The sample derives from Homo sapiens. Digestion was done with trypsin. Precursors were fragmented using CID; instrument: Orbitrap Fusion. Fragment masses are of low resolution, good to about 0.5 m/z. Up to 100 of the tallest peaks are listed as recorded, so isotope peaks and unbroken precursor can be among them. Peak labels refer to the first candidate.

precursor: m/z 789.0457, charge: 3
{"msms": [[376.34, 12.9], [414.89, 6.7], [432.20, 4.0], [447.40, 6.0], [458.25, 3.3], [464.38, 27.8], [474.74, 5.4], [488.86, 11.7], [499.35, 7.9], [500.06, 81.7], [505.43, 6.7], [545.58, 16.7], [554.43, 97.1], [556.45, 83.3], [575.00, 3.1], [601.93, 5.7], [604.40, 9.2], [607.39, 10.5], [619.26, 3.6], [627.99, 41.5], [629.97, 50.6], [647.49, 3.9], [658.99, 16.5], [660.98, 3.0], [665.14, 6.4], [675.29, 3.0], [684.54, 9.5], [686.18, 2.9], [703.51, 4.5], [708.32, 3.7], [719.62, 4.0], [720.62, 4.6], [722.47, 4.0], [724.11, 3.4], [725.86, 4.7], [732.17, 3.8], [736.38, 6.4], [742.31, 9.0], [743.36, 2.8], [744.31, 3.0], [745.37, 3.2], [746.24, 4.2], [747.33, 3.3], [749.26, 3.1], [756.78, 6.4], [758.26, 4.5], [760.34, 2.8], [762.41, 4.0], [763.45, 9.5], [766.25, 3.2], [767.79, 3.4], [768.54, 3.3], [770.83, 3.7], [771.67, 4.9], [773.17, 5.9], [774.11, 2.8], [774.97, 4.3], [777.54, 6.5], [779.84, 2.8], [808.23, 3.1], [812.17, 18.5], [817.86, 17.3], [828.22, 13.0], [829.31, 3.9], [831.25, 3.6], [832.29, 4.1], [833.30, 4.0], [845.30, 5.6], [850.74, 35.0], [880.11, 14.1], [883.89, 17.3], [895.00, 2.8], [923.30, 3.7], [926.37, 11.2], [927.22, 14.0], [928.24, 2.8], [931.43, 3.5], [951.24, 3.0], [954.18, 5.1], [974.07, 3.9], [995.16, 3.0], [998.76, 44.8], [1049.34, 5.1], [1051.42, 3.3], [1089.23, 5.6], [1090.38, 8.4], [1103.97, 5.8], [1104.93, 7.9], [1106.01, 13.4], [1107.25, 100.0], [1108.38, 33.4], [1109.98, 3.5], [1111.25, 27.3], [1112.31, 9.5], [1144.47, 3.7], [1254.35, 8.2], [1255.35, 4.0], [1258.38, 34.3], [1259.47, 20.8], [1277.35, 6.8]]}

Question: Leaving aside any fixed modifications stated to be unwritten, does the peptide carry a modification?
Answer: Yep: a TMT 6/10/11-plex tag on the N-terminus, carbamidomethylation on C2, carbamidomethylation on C11, carbamidomethylation on C14 and a TMT 6/10/11-plex tag on K16.

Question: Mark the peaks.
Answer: y1 +K(tmt) at 376.34 | y3 +C(cam)A at 607.39 | y7 at 1107.25 | y7 2+ at 554.43 | y8 +F at 1254.35 | y8 2+ at 627.99 | y9 2+ +L at 684.54 | y12 2+ +YVA at 850.74 | b4 at 665.14 | b5 +Y at 828.22 | b6 +V at 927.22 | b8 +AL at 1111.25 | b8 2+ at 556.45 | b9 +F at 1258.38 | b9 2+ at 629.97 | b13 2+ at 880.11 | y5-H2O at 832.29 | y7-NH3 at 1090.38 | b5 isotope at 829.31 | b6 isotope at 928.24 | y7 isotope at 1108.38 | b8 isotope at 1112.31 | y8 isotope at 1255.35 | b9 isotope at 1259.47

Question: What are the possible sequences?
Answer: (tmt)-GC(cam)SMYVALFPC(cam)NEC(cam)AK(tmt)
Reliability: firm, 99%
Other contenders: none

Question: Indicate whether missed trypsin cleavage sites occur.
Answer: It has none.

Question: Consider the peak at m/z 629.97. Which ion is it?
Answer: That peak, m/z 629.97, is b9 2+: the first 9 residues (GCSMYVALF), charge 2+.